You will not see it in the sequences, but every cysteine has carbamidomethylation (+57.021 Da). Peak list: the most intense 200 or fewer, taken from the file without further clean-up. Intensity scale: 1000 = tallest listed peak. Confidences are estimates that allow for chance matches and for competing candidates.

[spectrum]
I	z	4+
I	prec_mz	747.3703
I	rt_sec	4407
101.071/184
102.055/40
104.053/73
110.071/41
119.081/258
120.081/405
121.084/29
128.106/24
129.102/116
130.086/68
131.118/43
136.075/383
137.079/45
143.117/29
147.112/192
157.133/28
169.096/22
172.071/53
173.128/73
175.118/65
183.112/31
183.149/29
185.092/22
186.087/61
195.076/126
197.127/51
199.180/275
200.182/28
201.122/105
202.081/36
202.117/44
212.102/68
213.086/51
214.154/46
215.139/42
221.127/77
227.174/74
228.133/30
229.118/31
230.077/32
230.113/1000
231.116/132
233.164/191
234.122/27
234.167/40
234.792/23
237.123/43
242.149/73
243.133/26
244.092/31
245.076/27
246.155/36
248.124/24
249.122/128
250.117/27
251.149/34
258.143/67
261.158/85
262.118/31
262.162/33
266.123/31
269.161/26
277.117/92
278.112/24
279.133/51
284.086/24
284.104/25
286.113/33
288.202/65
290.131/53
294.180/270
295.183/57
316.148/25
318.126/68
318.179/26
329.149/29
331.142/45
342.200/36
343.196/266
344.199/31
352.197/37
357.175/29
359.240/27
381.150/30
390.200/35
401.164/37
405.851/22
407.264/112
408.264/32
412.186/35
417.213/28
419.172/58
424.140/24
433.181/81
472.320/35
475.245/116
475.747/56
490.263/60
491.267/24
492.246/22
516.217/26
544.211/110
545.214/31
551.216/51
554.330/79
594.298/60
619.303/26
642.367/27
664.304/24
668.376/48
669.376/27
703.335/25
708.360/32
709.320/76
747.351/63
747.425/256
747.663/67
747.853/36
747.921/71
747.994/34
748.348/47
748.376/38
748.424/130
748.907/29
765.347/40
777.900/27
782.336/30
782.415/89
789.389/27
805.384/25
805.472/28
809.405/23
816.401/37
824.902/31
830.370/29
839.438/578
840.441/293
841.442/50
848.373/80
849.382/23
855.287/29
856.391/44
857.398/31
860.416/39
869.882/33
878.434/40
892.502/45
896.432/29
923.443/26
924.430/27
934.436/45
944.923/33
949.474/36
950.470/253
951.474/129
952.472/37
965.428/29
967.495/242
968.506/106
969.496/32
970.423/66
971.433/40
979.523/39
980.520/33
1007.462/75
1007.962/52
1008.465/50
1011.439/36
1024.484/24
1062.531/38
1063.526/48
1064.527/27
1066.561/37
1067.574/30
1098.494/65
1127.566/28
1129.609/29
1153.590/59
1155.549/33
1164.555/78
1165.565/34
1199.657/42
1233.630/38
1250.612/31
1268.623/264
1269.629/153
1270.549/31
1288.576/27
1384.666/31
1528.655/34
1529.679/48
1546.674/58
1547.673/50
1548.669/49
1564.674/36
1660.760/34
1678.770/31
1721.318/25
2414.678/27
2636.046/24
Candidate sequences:
* TQIFEDGGYLTIHQDTSLQGNNFIFK - 0.99
Mods: none; Theoretical neutral mass: 2985.4509 Da; Bond coverage: 15 of 25; Measured neutral mass: 2985.452 Da; Residues whose order the peaks leave open: T1-Q2, D6-G8, L10-I12, H13-L18
Ions assigned:
ion	m/z
y1	147.112
y2	294.180
y3	407.264
y4	554.330
y5	668.376
y6	782.415
y7	839.438
y8	967.495
y14++	824.902
b2	230.113
b3	343.196
b4	490.263
b5	619.303
b8	848.373
b9	1011.439
y1-H2O	129.102
y1-NH3	130.086
y8-NH3	950.470
b2-H2O	212.102
b2-NH3	213.086
b8-H2O	830.370
a2	202.117
internal GN	172.071
internal SL-CO	173.128
internal SL-H2O	183.112
internal QG	186.087
internal LT-H2O	197.127
internal SL	201.122
internal QI-CO	214.154
internal LT	215.139
internal DGG	230.077
internal IF-CO	233.164
internal NF-CO	234.122
internal QI	242.149
internal QD	244.092
internal ED	245.076
internal FE-CO	249.122
internal IH	251.149
internal IF	261.158
internal NF	262.118
internal HQ	266.123
internal FE	277.117
internal GGY	278.112
internal GNN	286.113
internal TIH	352.197
internal HQD	381.150
internal IFE	390.200
internal GNNF	433.181
imm(Q)	101.071
imm(E)	102.055
imm(H)	110.071
imm(F)	120.081
imm(Y)	136.075
imm(F) isotope	121.084
imm(Y) isotope	137.079
b2 isotope	231.116
internal IF-CO isotope	234.167
internal IF isotope	262.162
y2 isotope	295.183
b3 isotope	344.199
y3 isotope	408.264
b4 isotope	491.267
y5 isotope	669.376
y7 isotope	840.441
y7 2nd isotope	841.442
b8 isotope	849.382
y8-NH3 isotope	951.474
y8-NH3 2nd isotope	952.472
y8 isotope	968.506

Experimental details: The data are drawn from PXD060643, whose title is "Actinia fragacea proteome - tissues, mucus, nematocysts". The sample under study is from Actinia fragacea. Sample details: material: nematocysts; extract: SDT buffer protein extract, trypsin digest. enzyme=trypsin. The data come from Q Exactive HF.